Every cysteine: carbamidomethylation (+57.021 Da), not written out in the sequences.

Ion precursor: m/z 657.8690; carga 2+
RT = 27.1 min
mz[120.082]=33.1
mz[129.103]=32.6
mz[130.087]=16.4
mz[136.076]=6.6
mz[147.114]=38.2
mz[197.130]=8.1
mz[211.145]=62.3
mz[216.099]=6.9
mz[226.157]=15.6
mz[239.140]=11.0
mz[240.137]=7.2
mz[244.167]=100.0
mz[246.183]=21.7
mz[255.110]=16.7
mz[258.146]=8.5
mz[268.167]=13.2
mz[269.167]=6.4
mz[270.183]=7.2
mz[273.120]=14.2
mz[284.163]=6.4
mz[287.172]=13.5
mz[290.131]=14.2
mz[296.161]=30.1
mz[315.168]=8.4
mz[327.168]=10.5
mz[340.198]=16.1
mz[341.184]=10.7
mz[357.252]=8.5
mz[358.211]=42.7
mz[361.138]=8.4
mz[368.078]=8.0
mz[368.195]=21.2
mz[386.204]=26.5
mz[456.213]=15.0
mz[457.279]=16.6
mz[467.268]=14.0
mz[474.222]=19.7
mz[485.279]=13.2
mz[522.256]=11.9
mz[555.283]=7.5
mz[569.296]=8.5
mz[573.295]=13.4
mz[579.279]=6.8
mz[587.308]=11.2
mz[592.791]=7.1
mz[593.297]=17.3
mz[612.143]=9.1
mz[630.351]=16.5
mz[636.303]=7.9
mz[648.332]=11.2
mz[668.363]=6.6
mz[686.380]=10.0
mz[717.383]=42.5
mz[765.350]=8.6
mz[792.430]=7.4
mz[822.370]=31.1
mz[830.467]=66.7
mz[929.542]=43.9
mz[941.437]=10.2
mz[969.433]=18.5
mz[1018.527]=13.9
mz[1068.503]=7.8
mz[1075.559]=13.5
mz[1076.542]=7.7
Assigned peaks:
147.11 y1 +K
244.17 y2 +P
357.25 y3 +I
630.35 y6 +GSE
717.38 y7 +S
830.47 y8 +L
929.54 y9 +V
216.10 b3 +AGS
273.12 b4 +G
386.20 b5 +L
485.28 b6 +V
129.10 y1-18
130.09 y1-17
226.16 y2-18
255.11 b4-18
368.20 b5-18
467.27 b6-18
358.21 a5
457.28 a6
240.14 internal-SGL-18
258.15 internal-SGL
270.18 internal-GLV
315.17 internal-GSGL
361.14 internal-SGSE
Possible sequences: {"AGSGLVLSGSEIPK": 0.99}
Modified residues: none; Elemental formula: C57H99N15O20; Theoretical neutral mass: 1313.7191 Da; Error: +3.3 ppm; Explained intensity: 52%; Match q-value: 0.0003; Source protein: BCL-6 corepressor (BCOR, Q6W2J9); Location: 471-484; Taxon: Homo sapiens; Stretches of unproven order: A1-S3, G9-E11

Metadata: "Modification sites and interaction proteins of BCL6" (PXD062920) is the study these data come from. The biological source of the sample is Homo sapiens. Recorded for this sample: material: BCL6 immunocomplex gel band; extract: BCL6 immunoprecipitation, in-gel trypsin digest; treatment: bait: BCL6. Proteolysis was carried out with trypsin. Spectra were acquired by HCD fragmentation; the instrument was Orbitrap Fusion Lumos.